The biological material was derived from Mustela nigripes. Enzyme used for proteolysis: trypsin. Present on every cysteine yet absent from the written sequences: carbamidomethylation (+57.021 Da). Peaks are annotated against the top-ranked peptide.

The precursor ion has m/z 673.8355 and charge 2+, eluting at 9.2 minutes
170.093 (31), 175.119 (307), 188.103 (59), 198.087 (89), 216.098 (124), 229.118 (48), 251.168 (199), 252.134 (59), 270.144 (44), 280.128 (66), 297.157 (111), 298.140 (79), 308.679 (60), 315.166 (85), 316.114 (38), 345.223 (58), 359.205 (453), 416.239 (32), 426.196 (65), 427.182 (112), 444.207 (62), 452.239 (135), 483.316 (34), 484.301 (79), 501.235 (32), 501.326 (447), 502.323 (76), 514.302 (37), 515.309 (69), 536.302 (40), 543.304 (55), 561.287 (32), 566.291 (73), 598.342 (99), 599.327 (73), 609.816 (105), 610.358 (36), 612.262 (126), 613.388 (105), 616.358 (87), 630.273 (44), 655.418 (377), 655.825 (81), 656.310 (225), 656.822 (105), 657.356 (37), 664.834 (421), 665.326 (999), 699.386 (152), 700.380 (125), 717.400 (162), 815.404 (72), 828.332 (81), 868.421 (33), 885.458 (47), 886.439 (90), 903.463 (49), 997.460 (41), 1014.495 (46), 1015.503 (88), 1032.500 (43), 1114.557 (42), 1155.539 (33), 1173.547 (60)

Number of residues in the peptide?
12 residues in total.

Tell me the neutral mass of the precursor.
Taking the proton mass 1.00728 off the m/z and then multiplying by 2 gives 1345.656 Da.

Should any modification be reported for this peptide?
The answer is yes: deamidation on N8.

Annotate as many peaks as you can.
665.326: p-NH3²⁺
359.205: y6²⁺
501.326: y4
664.834: p-H2O²⁺
175.119: y1
717.400: y6
699.386: y6-H2O
452.239: y8²⁺
612.262: b6-H2O
700.380: y6-NH3
216.098: b2
427.182: b4-NH3
297.157: b3-H2O
609.816: y11²⁺
886.439: y8-NH3
198.087: b2-H2O
616.358: y5
315.166: b3
828.332: b8-H2O
298.140: b3-NH3
484.301: y4-NH3
599.327: y5-NH3
566.291: y10²⁺
815.404: y7-NH3
426.196: b4-H2O
444.207: b4
188.103: a2
903.463: y8
229.118: internal VE
885.458: y8-H2O
1014.495: y9-H2O
630.273: b6
1032.500: y9
1114.557: y10-NH3
316.114: internal EAD
483.316: y4-H2O
1155.539: b11-NH3

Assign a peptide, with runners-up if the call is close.
QSVEADTN[Deamidated]GLRR
Confidence in the match: 0.99

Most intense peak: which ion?
Peak m/z 665.326 -> p-NH3²⁺: the whole peptide after loss of ammonia.